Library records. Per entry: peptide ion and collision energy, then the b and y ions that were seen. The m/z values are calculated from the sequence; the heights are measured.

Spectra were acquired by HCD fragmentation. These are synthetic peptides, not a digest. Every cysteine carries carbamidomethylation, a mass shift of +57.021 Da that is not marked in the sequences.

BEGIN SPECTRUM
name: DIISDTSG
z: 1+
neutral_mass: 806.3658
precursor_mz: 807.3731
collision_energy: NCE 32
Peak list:
(163.0713, 100) "y2"
(229.1183, 1000) "b2"
(264.1190, 170) "y3"
(342.2024, 320) "b3"
(429.2344, 110) "b4"
(466.1780, 30) "y5"
(645.3090, 40) "b6"
END SPECTRUM

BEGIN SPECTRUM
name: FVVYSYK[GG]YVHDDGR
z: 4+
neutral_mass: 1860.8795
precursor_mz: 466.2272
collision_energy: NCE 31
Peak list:
(175.1190, 70) "y1"
(232.1404, 440) "y2"
(247.1441, 410) "b2"
(300.1302, 210) "y5²⁺"
(346.2125, 90) "b3"
(347.1674, 180) "y3"
(349.6645, 80) "y6²⁺"
(422.8669, 50) "y9³⁺"
(431.1961, 180) "y7²⁺"
(451.8776, 20) "y10³⁺"
(462.1943, 310) "y4"
(506.2320, 70) "y11³⁺"
(552.2651, 560) "y8²⁺"
(596.3079, 20) "b5"
(599.2532, 600) "y5"
(633.7968, 410) "y9²⁺"
(677.3127, 1000) "y10²⁺"
(698.3217, 400) "y6"
(758.8444, 570) "y11²⁺"
(808.3786, 50) "y12²⁺"
(861.3849, 530) "y7"
(1103.5228, 50) "y8"
END SPECTRUM

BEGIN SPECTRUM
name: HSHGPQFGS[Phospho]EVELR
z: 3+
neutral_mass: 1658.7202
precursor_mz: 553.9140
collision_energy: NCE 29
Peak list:
(175.1190, 150) "y1"
(210.0929, 70) "b4²⁺"
(225.0982, 140) "b2"
(258.6193, 60) "b5²⁺"
(288.2030, 320) "y2"
(322.6486, 1000) "b6²⁺"
(362.1571, 110) "b3"
(396.1828, 330) "b7²⁺"
(417.2456, 190) "y3"
(419.1786, 260) "b4"
(424.6935, 160) "b8²⁺"
(508.7261, 70) "y8²⁺"
(516.2314, 90) "b5"
(516.3140, 230) "y4"
(621.2817, 50) "y10²⁺"
(644.2899, 310) "b6"
(645.3566, 190) "y5"
(791.3583, 50) "b7"
(812.3550, 60) "y6"
(869.3765, 110) "y7"
(1016.4448, 130) "y8"
END SPECTRUM

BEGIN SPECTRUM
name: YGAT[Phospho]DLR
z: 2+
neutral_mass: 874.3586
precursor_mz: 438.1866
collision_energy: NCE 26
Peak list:
(175.1190, 170) "y1"
(221.0921, 610) "b2"
(288.2030, 1000) "y2"
(292.1292, 120) "b3"
(328.1442, 40) "y5²⁺"
(356.6549, 60) "y6²⁺"
(403.2299, 240) "y3"
(584.2440, 50) "y4"
(588.1701, 120) "b5"
(655.2811, 120) "y5"
(712.3026, 880) "y6"
END SPECTRUM

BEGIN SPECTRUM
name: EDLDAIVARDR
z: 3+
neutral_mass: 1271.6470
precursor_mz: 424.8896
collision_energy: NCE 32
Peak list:
(175.1190, 240) "y1"
(245.0768, 40) "b2"
(259.1457, 40) "y4²⁺"
(290.1459, 20) "y2"
(308.6799, 200) "y5²⁺"
(365.2219, 200) "y6²⁺"
(400.7405, 850) "y7²⁺"
(458.2540, 1000) "y8²⁺"
(514.7960, 250) "y9²⁺"
(517.2841, 30) "y4"
(572.3094, 90) "y10²⁺"
(616.3525, 40) "y5"
END SPECTRUM

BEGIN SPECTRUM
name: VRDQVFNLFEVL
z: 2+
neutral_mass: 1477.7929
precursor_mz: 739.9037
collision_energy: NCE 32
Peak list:
(132.1019, 219) "y1"
(231.1703, 688) "y2"
(360.2129, 31) "y3"
(371.2037, 78) "b3"
(373.2032, 47) "b6²⁺"
(430.2247, 328) "b7²⁺"
(486.7667, 500) "b8²⁺"
(499.2623, 141) "b4"
(560.3009, 31) "b9²⁺"
(598.3307, 328) "b5"
(624.8222, 31) "b10²⁺"
(690.3695, 31) "y11²⁺"
(745.3992, 266) "b6"
(859.4421, 891) "b7"
(972.5261, 1000) "b8"
(1119.5946, 344) "b9"
(1248.6372, 1000) "b10"
(1347.7056, 31) "b11"
END SPECTRUM

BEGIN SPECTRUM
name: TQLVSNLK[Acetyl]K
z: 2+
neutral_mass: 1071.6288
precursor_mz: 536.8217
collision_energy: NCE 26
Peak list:
(147.1128, 50) "y1"
(230.1135, 890) "b2"
(317.2183, 70) "y2"
(343.1976, 310) "b3"
(422.2686, 10) "y7²⁺"
(430.3024, 20) "y3"
(442.2660, 60) "b4"
(486.2979, 30) "y8²⁺"
(544.3453, 60) "y4"
(631.3774, 460) "y5"
(730.4457, 530) "y6"
(843.5298, 1000) "y7"
(926.5306, 10) "b8"
END SPECTRUM

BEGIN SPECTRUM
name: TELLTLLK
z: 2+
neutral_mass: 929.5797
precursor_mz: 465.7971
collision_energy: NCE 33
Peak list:
(147.1128, 240) "y1"
(231.0975, 890) "b2"
(260.1969, 340) "y2"
(344.1816, 110) "b3"
(373.2809, 200) "y3"
(457.2657, 50) "b4"
(474.3286, 420) "y4"
(587.4127, 450) "y5"
(700.4968, 1000) "y6"
(829.5393, 170) "y7"
END SPECTRUM

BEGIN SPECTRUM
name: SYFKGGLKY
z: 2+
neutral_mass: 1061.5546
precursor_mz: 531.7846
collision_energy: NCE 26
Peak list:
(182.0812, 380) "y1"
(251.1026, 680) "b2"
(310.1761, 190) "y2"
(333.2027, 20) "y6²⁺"
(398.1711, 120) "b3"
(406.7369, 380) "y7²⁺"
(423.2602, 20) "y3"
(441.2476, 220) "b8²⁺"
(480.2816, 30) "y4"
(488.2686, 150) "y8²⁺"
(526.2660, 20) "b4"
(537.3031, 370) "y5"
(583.2875, 30) "b5"
(640.3090, 70) "b6"
(665.3981, 370) "y6"
(753.3930, 590) "b7"
(812.4665, 1000) "y7"
(881.4880, 330) "b8"
(975.5298, 20) "y8"
END SPECTRUM

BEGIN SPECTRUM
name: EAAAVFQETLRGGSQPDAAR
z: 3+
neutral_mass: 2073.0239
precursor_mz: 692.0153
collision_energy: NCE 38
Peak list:
(175.1190, 290) "y1"
(201.0870, 260) "b2"
(246.1561, 20) "y2"
(272.1241, 260) "b3"
(317.1932, 640) "y3"
(343.1612, 90) "b4"
(432.2201, 10) "y4"
(442.2296, 10) "b5"
(507.7574, 20) "y10²⁺"
(529.2729, 160) "y5"
(564.2994, 40) "y11²⁺"
(614.8233, 180) "y12²⁺"
(657.3315, 30) "y6"
(679.3445, 170) "y13²⁺"
(743.3738, 340) "y14²⁺"
(744.3635, 90) "y7"
(801.3849, 50) "y8"
(816.9081, 1000) "y15²⁺"
(858.4064, 300) "y9"
(866.4423, 430) "y16²⁺"
(901.9608, 310) "y17²⁺"
(937.4794, 220) "y18²⁺"
(972.9979, 20) "y19²⁺"
END SPECTRUM

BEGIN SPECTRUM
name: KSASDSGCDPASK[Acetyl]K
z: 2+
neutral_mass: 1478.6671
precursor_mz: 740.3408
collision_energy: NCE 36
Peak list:
(147.1128, 110) "y1"
(216.1343, 50) "b2"
(287.1714, 50) "b3"
(317.2183, 280) "y2"
(374.2034, 20) "b4"
(404.2504, 300) "y3"
(475.2875, 60) "y4"
(489.2303, 120) "b5"
(572.3402, 1000) "y5"
(576.2624, 20) "b6"
(633.2839, 20) "b7"
(687.3672, 60) "y6"
(793.3145, 30) "b8"
(847.3978, 30) "y7"
(904.4193, 90) "y8"
(908.3414, 440) "b9"
(991.4513, 130) "y9"
(1076.4313, 70) "b11"
(1106.4783, 70) "y10"
(1163.4634, 60) "b12"
(1193.5103, 80) "y11"
(1264.5474, 90) "y12"
(1333.5688, 30) "b13"
(1351.5795, 130) "y13"
END SPECTRUM